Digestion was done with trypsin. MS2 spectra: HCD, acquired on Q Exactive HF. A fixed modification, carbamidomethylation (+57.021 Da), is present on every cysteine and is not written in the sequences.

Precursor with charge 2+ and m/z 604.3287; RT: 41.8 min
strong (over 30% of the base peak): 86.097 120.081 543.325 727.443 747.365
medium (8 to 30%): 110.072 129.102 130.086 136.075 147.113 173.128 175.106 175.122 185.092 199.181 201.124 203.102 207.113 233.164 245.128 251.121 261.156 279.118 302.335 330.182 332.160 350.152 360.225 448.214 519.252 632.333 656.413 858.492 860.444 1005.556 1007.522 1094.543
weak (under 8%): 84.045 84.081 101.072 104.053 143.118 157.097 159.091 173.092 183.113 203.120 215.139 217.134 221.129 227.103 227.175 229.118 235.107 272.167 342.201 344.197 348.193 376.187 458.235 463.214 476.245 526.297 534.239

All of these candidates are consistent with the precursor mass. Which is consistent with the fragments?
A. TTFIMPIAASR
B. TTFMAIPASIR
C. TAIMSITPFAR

B fits best. Matches (b and y ions) = 4 for A, 8 for B and 2 for C.

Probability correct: 99%
Peak annotations: [(175.122, "y1"), (543.325, "y5"), (272.167, "y5^2"), (656.413, "y6"), (727.443, "y7"), (858.492, "y8"), (1005.556, "y9"), (203.102, "b2"), (526.297, "y5-17"), (185.092, "b2-18"), (332.160, "b3-18"), (534.239, "b5-18"), (175.106, "a2"), (173.128, "int. SI-28"), (183.113, "int. SI-18"), (201.124, "int. SI"), (251.121, "int. FM-28"), (279.118, "int. FM"), (350.152, "int. FMA"), (86.097, "L/I immonium"), (104.053, "M immonium"), (120.081, "F immonium")]